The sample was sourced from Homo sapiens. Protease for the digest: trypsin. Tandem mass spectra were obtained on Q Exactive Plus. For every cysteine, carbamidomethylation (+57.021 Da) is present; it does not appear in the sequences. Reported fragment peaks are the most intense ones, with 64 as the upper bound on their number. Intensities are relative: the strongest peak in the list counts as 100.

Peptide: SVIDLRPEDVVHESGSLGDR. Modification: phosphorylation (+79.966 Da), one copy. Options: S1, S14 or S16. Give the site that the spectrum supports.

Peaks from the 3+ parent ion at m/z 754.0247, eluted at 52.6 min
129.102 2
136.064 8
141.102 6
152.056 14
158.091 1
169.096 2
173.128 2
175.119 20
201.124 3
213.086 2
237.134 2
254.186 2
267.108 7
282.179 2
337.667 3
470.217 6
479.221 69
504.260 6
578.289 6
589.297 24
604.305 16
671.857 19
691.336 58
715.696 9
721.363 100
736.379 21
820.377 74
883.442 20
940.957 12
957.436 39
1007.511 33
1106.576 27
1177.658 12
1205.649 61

Position of the modification: S1. Written out: S[+79.9663]VIDLRPEDVVHESGSLGDR. S1 fits y9²⁺ at 479.221, y7 at 691.336 and y16²⁺ at 883.442; the alternative, S14, fails to. S1 fits y9²⁺ at 479.221, y7 at 691.336 and y8 at 820.377; the alternative, S16, fails to.

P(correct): 99%
Annotated peaks:
- y1-NH3, 158.091
- b2-H3PO4, 169.096
- internal SL-CO, 173.128
- y1, 175.119
- internal SL, 201.124
- internal VH, 237.134
- internal HE, 267.108
- b3-H3PO4, 282.179
- y9-H2O²⁺, 470.217
- y9²⁺, 479.221
- b9-H3PO4²⁺, 504.260
- y11²⁺, 578.289
- y6, 604.305
- b12-H3PO4²⁺, 671.857
- y7, 691.336
- parent-H3PO4³⁺, 721.363
- b13-H3PO4²⁺, 736.379
- y8, 820.377
- y16²⁺, 883.442
- y17²⁺, 940.957
- y9, 957.436
- b9-H3PO4, 1007.511
- b10-H3PO4, 1106.576
- b11-H3PO4, 1205.649